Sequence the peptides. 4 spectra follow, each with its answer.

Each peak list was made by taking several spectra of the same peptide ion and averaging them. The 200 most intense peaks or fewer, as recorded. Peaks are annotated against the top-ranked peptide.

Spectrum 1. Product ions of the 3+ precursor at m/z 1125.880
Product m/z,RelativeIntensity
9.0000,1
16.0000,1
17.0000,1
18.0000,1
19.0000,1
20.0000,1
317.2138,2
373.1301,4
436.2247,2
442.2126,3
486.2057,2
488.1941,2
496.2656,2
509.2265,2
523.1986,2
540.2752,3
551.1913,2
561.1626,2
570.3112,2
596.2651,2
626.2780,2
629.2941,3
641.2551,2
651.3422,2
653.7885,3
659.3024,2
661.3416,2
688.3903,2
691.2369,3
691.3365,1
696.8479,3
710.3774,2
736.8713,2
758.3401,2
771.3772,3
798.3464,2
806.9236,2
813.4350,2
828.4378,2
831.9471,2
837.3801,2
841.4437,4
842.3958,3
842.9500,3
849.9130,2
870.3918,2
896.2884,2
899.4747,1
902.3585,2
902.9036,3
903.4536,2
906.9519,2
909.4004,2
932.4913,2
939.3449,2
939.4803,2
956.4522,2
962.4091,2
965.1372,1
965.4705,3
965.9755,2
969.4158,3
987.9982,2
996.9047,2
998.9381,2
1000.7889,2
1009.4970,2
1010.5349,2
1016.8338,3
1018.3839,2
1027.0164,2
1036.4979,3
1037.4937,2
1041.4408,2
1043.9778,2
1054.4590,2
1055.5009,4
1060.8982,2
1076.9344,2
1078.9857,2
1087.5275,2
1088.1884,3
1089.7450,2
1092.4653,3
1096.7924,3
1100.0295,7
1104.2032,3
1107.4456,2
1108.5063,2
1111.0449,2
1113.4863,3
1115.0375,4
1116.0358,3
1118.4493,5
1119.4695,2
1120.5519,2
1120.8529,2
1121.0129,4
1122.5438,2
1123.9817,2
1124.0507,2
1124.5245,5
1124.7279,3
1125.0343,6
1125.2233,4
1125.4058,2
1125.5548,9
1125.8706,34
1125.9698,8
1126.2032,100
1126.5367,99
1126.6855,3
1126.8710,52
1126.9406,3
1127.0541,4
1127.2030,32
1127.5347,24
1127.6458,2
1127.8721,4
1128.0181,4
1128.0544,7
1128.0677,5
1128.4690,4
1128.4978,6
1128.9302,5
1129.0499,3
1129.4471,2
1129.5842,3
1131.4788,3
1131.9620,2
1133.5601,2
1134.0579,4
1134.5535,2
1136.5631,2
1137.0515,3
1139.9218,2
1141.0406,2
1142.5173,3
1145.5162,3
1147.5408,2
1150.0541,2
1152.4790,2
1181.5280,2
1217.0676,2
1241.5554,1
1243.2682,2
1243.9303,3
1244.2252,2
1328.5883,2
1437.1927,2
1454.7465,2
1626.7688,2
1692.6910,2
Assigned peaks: 540.2752 y4, 710.3774 y6 +AV, 1055.5009 y9 +EES, 1142.5173 y10 +S, 1692.6910 y14, 373.1301 b4, 486.2057 b5 +I, 771.3772 b8 +ATL, 899.4747 b9 +K, 629.2941 b12(2+) +PC(+57.02)T, 906.9519 b17(2+), 1181.5280 y20-H2O(2+), 1108.5063 b20-H2O(2+)
First choice: DAADIATLKPC(+57.02)TLTLVEEEYSEESAVEHVR [90%]

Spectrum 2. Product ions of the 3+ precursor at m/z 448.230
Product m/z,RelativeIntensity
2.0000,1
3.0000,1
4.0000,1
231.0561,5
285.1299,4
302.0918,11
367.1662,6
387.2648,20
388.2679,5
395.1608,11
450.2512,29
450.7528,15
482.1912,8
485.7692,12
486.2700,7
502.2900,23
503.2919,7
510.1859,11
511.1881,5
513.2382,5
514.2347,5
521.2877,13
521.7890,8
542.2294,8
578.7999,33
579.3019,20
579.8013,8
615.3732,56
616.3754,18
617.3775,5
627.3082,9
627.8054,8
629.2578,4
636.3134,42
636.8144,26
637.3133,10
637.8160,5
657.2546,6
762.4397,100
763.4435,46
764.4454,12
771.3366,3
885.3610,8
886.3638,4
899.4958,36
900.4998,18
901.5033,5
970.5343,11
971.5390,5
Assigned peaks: 387.2648 y3 +VIR, 502.2900 y4 +D, 615.3732 y5 +L, 762.4397 y6 +F, 899.4958 y7 +H, 450.2512 y7(2+), 970.5343 y8 +A, 485.7692 y8(2+), 521.2877 y9(2+) +A, 578.7999 y10(2+) +D, 636.3134 y11(2+) +D, 302.0918 b3 +ADD, 627.3082 y11-H2O(2+), 231.0561 int DD, 285.1299 int HF, 395.1608 int DAAH, 513.2382 int HFLD, 388.2679 y3 M+1, 450.7528 y7(2+) M+1, 486.2700 y8(2+) M+1, 503.2919 y4 M+1, 521.7890 y9(2+) M+1, 579.3019 y10(2+) M+1, 579.8013 y10(2+) M+2, 616.3754 y5 M+1, 617.3775 y5 M+2, 627.8054 y11-H2O(2+) M+1, 636.8144 y11(2+) M+1, 637.3133 y11(2+) M+2, 637.8160 y11(2+) M+3, 763.4435 y6 M+1, 764.4454 y6 M+2, 900.4998 y7 M+1, 901.5033 y7 M+2, 971.5390 y8 M+1
First choice: ADDAAHFLDVIR [99%]

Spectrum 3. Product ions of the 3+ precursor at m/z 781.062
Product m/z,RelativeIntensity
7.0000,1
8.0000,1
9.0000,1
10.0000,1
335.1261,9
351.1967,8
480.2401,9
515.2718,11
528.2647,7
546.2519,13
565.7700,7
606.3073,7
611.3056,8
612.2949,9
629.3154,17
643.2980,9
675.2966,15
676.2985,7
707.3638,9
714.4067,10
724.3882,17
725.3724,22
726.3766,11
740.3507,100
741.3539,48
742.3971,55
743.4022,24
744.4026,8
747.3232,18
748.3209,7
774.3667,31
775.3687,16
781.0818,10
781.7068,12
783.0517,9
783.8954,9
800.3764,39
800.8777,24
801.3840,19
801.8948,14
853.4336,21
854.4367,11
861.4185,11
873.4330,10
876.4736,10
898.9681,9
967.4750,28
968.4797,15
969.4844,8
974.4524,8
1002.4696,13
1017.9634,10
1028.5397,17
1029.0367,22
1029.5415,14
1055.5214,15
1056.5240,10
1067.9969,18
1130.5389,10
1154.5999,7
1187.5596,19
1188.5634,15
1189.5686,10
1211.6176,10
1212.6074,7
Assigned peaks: 351.1967 y3 +FGK, 480.2401 y4 +E, 643.2980 y5 +Y, 740.3507 y6 +P, 853.4336 y7 +L, 967.4750 y8 +N, 1130.5389 y9 +Y, 565.7700 y9(2+), 1187.5596 y10 +G, 800.3764 y14(2+), 515.2718 b6, 629.3154 b7 +N, 742.3971 b8 +I, 1055.5214 b11 +PDT, 1154.5999 b12 +V, 1211.6176 b13 +G, 611.3056 b7-H2O, 612.2949 b7-NH3, 724.3882 b8-H2O, 725.3724 b8-NH3, 714.4067 a8, 335.1261 int GYN, 726.3766 b8-NH3 M+1, 741.3539 y6 M+1, 743.4022 b8 M+1, 744.4026 b8 M+2, 800.8777 y14(2+) M+1, 801.3840 y14(2+) M+2, 801.8948 y14(2+) M+3, 854.4367 y7 M+1, 968.4797 y8 M+1, 969.4844 y8 M+2, 1056.5240 b11 M+1, 1188.5634 y10 M+1, 1189.5686 y10 M+2, 1212.6074 b13 M+1
First choice: AGATTLNIPDTVGYNLPYEFGK [99%]

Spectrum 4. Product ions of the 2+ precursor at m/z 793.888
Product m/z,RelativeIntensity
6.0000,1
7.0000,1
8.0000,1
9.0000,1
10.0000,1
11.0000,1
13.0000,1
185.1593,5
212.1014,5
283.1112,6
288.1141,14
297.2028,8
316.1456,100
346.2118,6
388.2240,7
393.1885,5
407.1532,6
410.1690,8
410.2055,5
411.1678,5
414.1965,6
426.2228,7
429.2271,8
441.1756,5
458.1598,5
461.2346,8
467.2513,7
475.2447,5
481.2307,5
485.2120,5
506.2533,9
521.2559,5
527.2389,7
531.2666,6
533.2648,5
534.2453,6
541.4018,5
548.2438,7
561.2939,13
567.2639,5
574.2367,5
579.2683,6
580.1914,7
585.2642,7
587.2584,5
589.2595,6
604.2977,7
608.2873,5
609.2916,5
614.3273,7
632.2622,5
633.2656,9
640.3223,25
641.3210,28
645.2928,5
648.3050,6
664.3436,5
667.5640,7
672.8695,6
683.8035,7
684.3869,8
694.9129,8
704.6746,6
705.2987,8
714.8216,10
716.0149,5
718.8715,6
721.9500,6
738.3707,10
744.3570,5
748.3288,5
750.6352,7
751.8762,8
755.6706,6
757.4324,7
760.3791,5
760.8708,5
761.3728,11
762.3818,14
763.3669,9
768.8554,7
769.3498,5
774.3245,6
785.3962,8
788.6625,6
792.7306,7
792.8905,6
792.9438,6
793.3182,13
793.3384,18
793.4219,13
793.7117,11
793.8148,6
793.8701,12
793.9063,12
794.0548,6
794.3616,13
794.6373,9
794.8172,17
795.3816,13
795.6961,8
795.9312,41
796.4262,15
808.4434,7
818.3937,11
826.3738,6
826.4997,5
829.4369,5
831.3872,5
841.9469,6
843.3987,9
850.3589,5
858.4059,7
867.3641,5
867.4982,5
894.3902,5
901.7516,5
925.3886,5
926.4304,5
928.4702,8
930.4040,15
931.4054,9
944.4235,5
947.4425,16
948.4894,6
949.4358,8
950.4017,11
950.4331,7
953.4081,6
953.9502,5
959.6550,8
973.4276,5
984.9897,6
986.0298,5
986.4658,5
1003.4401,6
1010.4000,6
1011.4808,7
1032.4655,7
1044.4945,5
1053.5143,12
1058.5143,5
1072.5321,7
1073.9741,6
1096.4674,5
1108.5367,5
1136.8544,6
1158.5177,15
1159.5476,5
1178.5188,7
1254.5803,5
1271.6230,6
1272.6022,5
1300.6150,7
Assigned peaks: 316.1456 y3 +PEA, 429.2271 y4 +I, 640.3223 y6 +PN, 826.3738 y8 +GE, 1053.5143 y10 +NL, 288.1141 b3 +AES, 534.2453 b5 +FV, 648.3050 b6 +N, 761.3728 b7 +L, 818.3937 b8 +G, 947.4425 b9 +E, 1044.4945 b10 +P, 1158.5177 b11 +N, 1271.6230 b12 +I, 744.3570 b7-NH3, 930.4040 b9-NH3, 1254.5803 b12-NH3, 506.2533 a5, 785.3962 precursor-NH3(2+), 793.8701 precursor(2+), 414.1965 int NLGE, 794.3616 precursor(2+) M+1, 931.4054 b9-NH3 M+1
First choice: AESFVNLGEPNIPEA [99%]

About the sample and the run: organism=Zea mays. The technique used to fragment the peptides was CID.